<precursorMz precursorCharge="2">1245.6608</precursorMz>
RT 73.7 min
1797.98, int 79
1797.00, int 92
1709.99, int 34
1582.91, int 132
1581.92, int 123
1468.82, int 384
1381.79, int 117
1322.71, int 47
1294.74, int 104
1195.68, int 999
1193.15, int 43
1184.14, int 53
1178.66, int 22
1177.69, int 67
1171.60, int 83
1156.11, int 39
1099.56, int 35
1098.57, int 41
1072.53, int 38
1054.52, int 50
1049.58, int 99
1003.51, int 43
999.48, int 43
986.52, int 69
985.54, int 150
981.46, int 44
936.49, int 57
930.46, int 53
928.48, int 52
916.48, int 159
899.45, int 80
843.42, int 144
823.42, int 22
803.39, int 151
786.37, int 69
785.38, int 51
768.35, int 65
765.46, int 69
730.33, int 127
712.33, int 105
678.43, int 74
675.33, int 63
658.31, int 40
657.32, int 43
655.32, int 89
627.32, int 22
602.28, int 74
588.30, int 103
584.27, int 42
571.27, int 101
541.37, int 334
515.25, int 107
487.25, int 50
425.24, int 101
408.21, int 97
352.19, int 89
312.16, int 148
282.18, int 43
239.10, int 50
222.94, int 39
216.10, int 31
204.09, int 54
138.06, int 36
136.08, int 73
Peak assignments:
mz,ion
541.37,y5
678.43,y6 +H
765.46,y7 +S
985.54,y9 +GY
1195.68,y11 +PI
1294.74,y12 +V
1381.79,y13 +S
1468.82,y14 +S
1581.92,y15 +I
1797.00,y17 +SQ
1177.69,y11-H2O
1178.66,y11-NH3
216.10,internal-SQ
282.18,internal-PAL
655.32,internal-PIGYSH
136.08,imm Y
1582.91,y15 M+1
Best match: (ac)-M(ox)LDLYSQISSVPIGYSHPALLK, strong
Modified residues: acetylation on the N-terminus and oxidation on M1 | Mass error: +7.8 ppm | Bonds covered: 10 of 21 | From protein: 4-aminobutyrate aminotransferase, mitochondrial (ABAT, P80404) | Protein positions: 93-114 | Precursor neutral mass: 2489.307 Da

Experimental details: The sample is from Homo sapiens. Recorded for this sample: material: liver tissue; method: LC-MS/MS, Q Exactive HF. Digestion was done with trypsin. Fragmentation | HCD.